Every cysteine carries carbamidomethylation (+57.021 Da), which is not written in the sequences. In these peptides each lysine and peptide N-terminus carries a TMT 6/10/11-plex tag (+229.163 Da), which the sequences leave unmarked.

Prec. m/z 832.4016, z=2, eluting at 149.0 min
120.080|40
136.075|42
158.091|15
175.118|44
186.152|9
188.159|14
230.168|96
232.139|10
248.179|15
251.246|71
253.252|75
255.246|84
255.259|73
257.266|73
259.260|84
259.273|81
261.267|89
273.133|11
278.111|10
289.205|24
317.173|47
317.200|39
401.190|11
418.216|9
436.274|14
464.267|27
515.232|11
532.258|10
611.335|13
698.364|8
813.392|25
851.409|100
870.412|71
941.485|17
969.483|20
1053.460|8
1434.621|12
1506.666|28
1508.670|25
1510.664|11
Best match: SFFSDGVYNWGR (very strong)
Error: -6.4 ppm | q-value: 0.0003 | Observed mass: 1662.789 Da
What each peak is:
* 120.080 = imm(F)
* 136.075 = imm(Y)
* 158.091 = y_1-NH3
* 175.118 = y_1
* 230.168 = tag ion
* 232.139 = y_2
* 289.205 = a_1
* 317.200 = b_1
* 401.190 = y_3-NH3
* 418.216 = y_3
* 436.274 = a_2
* 464.267 = b_2
* 515.232 = y_4-NH3
* 532.258 = y_4
* 611.335 = b_3
* 698.364 = b_4
* 813.392 = b_5
* 851.409 = y_7
* 870.412 = b_6
* 941.485 = a_7
* 969.483 = b_7
* 1053.460 = y_9

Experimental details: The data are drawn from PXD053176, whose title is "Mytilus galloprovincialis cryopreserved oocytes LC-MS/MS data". Sampled organism(s): Mytilus galloprovincialis. Sample conditions: material: oocytes; multiplexed conditions: seawater control, DMSO 1.5 M, ethylene glycol 1.5 M, each cryoprotectant with flash freezing or monitored slow freezing; fraction: 7. The proteins were cleaved with trypsin. MS used: LTQ Orbitrap Elite.